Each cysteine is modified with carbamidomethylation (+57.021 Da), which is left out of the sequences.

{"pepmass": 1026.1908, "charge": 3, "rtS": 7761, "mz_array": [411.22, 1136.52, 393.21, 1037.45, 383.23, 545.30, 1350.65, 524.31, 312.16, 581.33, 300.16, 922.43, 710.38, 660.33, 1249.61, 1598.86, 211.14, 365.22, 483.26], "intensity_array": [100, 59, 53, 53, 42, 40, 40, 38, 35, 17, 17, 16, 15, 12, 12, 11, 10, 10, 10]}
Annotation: {"545.30": "y5+", "660.33": "y6+", "922.43": "y8+", "1037.45": "y9+", "1136.52": "y10+", "1249.61": "y11+", "1350.65": "y12+", "312.16": "b3+", "411.22": "b4+", "524.31": "b5+", "581.33": "b6+", "710.38": "b7+", "393.21": "b4-H2O+", "383.23": "a4+", "300.16": "int LGE"}
Suggested sequence: [Gln->pyro-Glu]-QVTVLGEIFGKQDEAKTLVDDFDAAVER - 90%
Precursor mass error: +3.4 ppm
Bond coverage: 12 of 27
Precursor neutral mass: 3075.551 Da
Residues the ladder does not order: Q1-T3, I8-K16, D21-F22, A24-R28

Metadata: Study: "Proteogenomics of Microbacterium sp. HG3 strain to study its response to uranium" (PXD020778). In terms of species, the sample is from Microbacterium sp. Sample details: strain: HG3. Proteins were subjected to digestion with trypsin. Instrument for these spectra: Q Exactive HF.